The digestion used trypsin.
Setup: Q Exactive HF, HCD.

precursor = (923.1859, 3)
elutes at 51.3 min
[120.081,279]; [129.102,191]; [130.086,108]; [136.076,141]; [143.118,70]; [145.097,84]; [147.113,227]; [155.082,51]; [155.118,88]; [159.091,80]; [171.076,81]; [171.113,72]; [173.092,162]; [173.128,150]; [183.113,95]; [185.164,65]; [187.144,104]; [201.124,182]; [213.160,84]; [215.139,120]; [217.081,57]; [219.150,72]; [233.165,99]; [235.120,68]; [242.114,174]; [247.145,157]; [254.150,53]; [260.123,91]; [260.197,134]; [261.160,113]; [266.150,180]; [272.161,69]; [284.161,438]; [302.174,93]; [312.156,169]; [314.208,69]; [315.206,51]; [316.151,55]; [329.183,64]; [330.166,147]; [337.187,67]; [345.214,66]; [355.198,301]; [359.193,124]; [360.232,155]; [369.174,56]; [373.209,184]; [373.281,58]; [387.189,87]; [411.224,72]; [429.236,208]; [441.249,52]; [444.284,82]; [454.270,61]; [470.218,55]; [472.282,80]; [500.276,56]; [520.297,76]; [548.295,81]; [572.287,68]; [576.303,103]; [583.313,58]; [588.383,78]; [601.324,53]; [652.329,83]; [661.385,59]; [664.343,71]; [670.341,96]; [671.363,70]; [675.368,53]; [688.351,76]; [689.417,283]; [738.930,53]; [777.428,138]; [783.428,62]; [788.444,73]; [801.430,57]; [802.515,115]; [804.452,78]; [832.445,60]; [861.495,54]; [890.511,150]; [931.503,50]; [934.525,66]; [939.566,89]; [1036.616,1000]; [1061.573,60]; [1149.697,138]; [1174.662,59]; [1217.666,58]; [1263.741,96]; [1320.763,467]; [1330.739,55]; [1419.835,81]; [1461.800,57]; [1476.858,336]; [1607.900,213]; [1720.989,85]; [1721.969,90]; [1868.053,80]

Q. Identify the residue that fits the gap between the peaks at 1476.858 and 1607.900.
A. The gap amounts to 131.042; the matching residue is methionine (M) at residue mass 131.040.

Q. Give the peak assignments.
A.
m/z 1036.62: y9
m/z 1320.76: y12
m/z 284.16: b3-H2O
m/z 1476.86: y14
m/z 355.20: b4-H2O
m/z 689.42: y6
m/z 120.08: imm. F
m/z 147.11: y1
m/z 1607.90: y15
m/z 429.24: int VDTL
m/z 129.10: y1-H2O
m/z 373.21: b4
m/z 201.12: b2
m/z 242.11: int STA-H2O
m/z 312.16: int DTL-H2O
m/z 173.09: int TA
m/z 247.15: int VF
m/z 173.13: a2
m/z 330.17: int DTL
m/z 1149.70: y10
m/z 260.20: y2
m/z 359.19: int STAV
m/z 215.14: int TL
m/z 802.52: y7
m/z 261.16: int FL
m/z 130.09: y1-NH3
m/z 187.14: y3^2+
m/z 233.17: int FL-CO
m/z 1263.74: y11
m/z 670.34: b7-H2O
m/z 183.11: b2-H2O
m/z 302.17: b3
m/z 260.12: int STA
m/z 939.57: y8
m/z 387.19: int TAVD
m/z 1720.99: y16
m/z 145.10: int TA-CO
m/z 213.16: int LV
m/z 444.28: a5
m/z 1419.84: y13
m/z 1868.05: y17
m/z 472.28: b5
m/z 804.45: y15^2+
m/z 688.35: b7
m/z 171.11: int AV
m/z 219.15: int VF-CO
m/z 664.34: int PHITSQ
m/z 143.12: int AV-CO
m/z 314.21: int TLV
m/z 272.16: int TAV
m/z 235.12: int PH
m/z 345.21: y6^2+
m/z 934.53: y17^2+
m/z 185.16: int LV-CO
m/z 329.18: int SQL
m/z 783.43: b8-H2O
m/z 454.27: b5-H2O
m/z 373.28: y3
m/z 217.08: int DT
m/z 801.43: b8
m/z 316.15: int VDT
m/z 254.15: int TAV-H2O
m/z 738.93: y14^2+
m/z 155.08: int TA-H2O

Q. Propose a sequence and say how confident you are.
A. LSTAVDTLVFLMGVGNLPHITSQLIK
Conf.: 99%

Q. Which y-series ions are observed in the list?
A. y1, y2, y3, y6, y7, y8, y9, y10, y11, y12, y13, y14, y15, y16 and y17.

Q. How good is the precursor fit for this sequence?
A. The computed m/z is 923.1857; the error is therefore +0.2 ppm.